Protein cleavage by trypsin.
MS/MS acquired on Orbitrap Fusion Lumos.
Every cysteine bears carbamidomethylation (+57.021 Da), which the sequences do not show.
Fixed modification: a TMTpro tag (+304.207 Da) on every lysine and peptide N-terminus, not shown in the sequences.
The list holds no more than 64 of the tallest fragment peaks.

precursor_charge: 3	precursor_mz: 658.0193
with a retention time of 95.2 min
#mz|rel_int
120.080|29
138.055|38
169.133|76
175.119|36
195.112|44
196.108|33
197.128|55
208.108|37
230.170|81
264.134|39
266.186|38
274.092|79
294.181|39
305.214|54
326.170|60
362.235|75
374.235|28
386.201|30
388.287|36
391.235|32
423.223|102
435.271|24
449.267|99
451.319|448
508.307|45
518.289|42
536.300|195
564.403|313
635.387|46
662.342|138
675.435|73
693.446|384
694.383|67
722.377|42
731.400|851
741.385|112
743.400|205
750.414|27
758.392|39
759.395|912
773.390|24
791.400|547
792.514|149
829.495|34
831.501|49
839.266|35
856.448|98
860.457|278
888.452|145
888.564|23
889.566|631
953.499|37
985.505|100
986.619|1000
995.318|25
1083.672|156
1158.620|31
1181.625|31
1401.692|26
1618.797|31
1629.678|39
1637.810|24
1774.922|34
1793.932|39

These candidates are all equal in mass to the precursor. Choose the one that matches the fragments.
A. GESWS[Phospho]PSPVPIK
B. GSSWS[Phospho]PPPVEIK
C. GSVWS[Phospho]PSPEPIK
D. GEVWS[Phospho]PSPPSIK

Candidate B.

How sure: 99%
Labelled peaks: 986.62 [y6+]; 889.57 [y5+]; 791.40 [b5-H3PO4+]; 451.32 [y1+]; 693.45 [y3+]; 564.40 [y2+]; 536.30 [b3+]; 1083.67 [y7+]; 792.51 [y4+]; 888.45 [b6-H3PO4+]; 423.22 [int. PPVE]; 985.51 [b7-H3PO4+]; 449.27 [b2+]; 169.13 [int. PV-CO]; 362.24 [b1+]; 675.44 [y3-H2O+]; 694.38 [a4+]; 326.17 [int. PVE]; 197.13 [int. PV]; 305.21 [whole tag]; 508.31 [a3+]; 195.11 [int. PP]; 722.38 [b4+]; 518.29 [b3-H2O+]; 294.18 [int. PPV]; 391.24 [int. PPPV]; 1181.63 [b9-H3PO4+]